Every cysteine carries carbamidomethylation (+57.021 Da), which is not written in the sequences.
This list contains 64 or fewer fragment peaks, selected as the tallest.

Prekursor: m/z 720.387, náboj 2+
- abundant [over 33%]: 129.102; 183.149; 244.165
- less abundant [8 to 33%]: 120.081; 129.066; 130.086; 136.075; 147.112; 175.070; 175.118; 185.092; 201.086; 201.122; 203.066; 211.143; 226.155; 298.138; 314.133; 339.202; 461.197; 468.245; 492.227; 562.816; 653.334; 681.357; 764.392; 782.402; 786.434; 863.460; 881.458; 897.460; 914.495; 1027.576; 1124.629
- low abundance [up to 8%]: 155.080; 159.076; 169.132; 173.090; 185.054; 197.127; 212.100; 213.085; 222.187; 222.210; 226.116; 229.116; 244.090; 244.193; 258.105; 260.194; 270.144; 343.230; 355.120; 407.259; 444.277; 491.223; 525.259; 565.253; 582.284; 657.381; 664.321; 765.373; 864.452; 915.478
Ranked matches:
1. DSLPLQENVTVPK: 0.99
Mods: none | Formula: C63H106N16O22 | Matched intensity: 51% | Bond coverage: 9 of 12 | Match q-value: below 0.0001 | Protein: Kinesin-like protein KIF2C (Kif2c, Q922S8) | Neutral mass: 1438.759 Da
Fragment matches: 129.10 (y1-H2O) | 130.09 (y1-NH3) | 147.11 (y1) | 175.07 (a2) | 185.05 (b2-H2O) | 203.07 (b2) | 226.16 (y2-H2O) | 244.17 (y2) | 298.14 (b3-H2O) | 339.20 (internal-PLQ) | 343.23 (y3) | 444.28 (y4) | 468.25 (internal-PLQE) | 562.82 (y10++) | 582.28 (internal-PLQEN) | 681.36 (internal-PLQENV) | 765.37 (b7-H2O) | 786.43 (y7) | 897.46 (y8-NH3) | 914.50 (y8) | 1027.58 (y9) | 1124.63 (y10)

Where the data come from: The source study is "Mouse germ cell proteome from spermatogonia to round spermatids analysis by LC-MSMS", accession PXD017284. This sample is of Mus musculus origin. Sample conditions: material: male germ cells; fraction: fraction 1. Proteolytic enzyme: trypsin. The peptide ions were fragmented by HCD; the mass spectrometer was Q Exactive HF.